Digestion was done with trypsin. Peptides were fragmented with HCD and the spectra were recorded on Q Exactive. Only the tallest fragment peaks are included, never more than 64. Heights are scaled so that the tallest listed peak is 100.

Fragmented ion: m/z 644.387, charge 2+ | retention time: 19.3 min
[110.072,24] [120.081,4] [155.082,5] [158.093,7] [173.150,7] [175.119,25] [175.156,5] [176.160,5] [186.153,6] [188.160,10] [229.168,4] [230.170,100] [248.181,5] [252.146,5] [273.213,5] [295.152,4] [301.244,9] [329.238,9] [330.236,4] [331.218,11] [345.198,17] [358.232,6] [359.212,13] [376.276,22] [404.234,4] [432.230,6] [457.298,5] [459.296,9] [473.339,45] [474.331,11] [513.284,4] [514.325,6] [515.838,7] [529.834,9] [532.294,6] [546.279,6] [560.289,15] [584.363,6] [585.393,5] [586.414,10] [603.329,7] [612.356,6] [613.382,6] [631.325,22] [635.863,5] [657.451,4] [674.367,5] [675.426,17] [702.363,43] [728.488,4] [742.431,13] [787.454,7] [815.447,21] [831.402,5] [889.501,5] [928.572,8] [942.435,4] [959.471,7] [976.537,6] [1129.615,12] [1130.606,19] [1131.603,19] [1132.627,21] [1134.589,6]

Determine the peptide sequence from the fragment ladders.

With m/z 644.387 and charge 2+, the precursor has a neutral mass of 1286.759 Da.

y series (read from the C-terminus; start 19.018, water plus a proton):
y1 376.276: +357.258 = K(+229.16)
y3 586.414: +210.138 = possibly L/I + P (order not shown)
y4 657.451: +71.037 = A
y5 728.488: +71.037 = A
Beyond the last y ion, up to the whole peptide (MH+): 559.28 = a gap of unknown composition

We read the b series from the N-terminus, starting from a proton (1.007):
b1 345.198: +344.191 = D with the terminal +229.16
b2 432.230: +87.032 = S
b3 560.289: +128.059 = Q
b4 631.325: +71.036 = A
b5 702.363: +71.038 = A
b6 815.447: +113.084 = L/I
Last b -> MH+ - H2O (whole peptide): 454.31 = possibly K(+229.16) + P (order not shown)

Given the precursor mass, the b ion at 815.447 and the y ion at 376.276 break bonds that are 97.05 apart: P

The spectrum matches (tmt)-DSQAALPK(tmt), whose calculated mass is 1286.760 Da. Note that the steps do not separate L from I.

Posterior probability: 0.99
Peak identities:
230.170,whole tag
345.198,b1
376.276,y1
404.234,a2
432.230,b2
532.294,a3
560.289,b3
586.414,y3
603.329,a4
631.325,b4
657.451,y4
674.367,a5
702.363,b5
728.488,y5
787.454,a6
815.447,b6